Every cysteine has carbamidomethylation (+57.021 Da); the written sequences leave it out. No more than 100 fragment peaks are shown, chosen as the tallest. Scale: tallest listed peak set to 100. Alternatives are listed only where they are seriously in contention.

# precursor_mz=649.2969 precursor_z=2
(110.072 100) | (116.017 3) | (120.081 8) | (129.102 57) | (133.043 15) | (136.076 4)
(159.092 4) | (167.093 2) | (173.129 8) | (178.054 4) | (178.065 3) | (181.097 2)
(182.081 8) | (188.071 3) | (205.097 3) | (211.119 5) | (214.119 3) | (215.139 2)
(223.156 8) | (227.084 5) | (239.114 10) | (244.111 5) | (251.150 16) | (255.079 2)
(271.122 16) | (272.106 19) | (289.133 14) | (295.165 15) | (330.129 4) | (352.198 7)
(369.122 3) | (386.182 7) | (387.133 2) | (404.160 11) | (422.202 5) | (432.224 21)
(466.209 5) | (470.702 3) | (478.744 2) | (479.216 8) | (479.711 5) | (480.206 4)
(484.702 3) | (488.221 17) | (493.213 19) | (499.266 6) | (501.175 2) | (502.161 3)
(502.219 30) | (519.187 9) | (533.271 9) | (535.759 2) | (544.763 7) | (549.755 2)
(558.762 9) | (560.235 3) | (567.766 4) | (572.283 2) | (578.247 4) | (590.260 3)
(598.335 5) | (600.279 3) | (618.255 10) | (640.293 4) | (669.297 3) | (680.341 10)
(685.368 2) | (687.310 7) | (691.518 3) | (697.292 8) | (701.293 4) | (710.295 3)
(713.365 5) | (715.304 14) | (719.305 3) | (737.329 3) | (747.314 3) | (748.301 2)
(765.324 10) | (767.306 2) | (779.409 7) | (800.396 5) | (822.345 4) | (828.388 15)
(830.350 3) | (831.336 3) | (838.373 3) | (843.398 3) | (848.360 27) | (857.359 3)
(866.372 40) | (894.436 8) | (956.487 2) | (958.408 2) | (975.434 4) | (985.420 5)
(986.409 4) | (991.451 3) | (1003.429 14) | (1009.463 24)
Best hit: CKDDVFTHLY (0.99)
Mods: only the fixed ones
Chemical formula: C58H84N14O18S
Monoisotopic mass: 1296.5809 Da
Matched intensity: 66%
Backbone bonds with an ion: 8 of 9
Termini: one end was not made by the enzyme
Fragment ions: 110.07 = immonium H | 866.37 = b7 | 502.22 = b8^2 | 848.36 = b7-18 | 1009.46 = y8 | 432.22 = y3 | 493.21 = b8-18^2 | 272.11 = b2-17 | 251.15 = internal-HL | 271.12 = b2-18 | 295.17 = y2 | 133.04 = a1 | 289.13 = b2 | 1003.43 = b8 | 404.16 = b3 | 680.34 = y5 | 618.26 = b5 | 239.11 = internal-TH | 765.32 = b6 | 519.19 = b4 | 558.76 = b9^2 | 533.27 = y4 | 120.08 = immonium F | 894.44 = y7 | 182.08 = y1 | 223.16 = internal-HL-28 | 352.20 = internal-THL | 779.41 = y6 | 386.18 = internal-FTH | 499.27 = internal-FTHL | 985.42 = b8-18 | 211.12 = internal-TH-28 | 986.41 = b8-17 | 136.08 = immonium Y | 330.13 = internal-DDV | 975.43 = a8 | 640.29 = p-18^2 | 838.37 = a7 | 590.26 = a5 | 737.33 = a6 | 502.16 = b4-17 | 991.45 = y8-18 | 747.31 = b6-18 | 387.13 = b3-17 | 549.76 = b9-18^2 | 501.18 = b4-18 | 748.30 = b6-17

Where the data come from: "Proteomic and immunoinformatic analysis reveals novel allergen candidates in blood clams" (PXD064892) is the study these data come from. Proteins were cut into peptides with trypsin. The mass spectrometer was Orbitrap Exploris 240.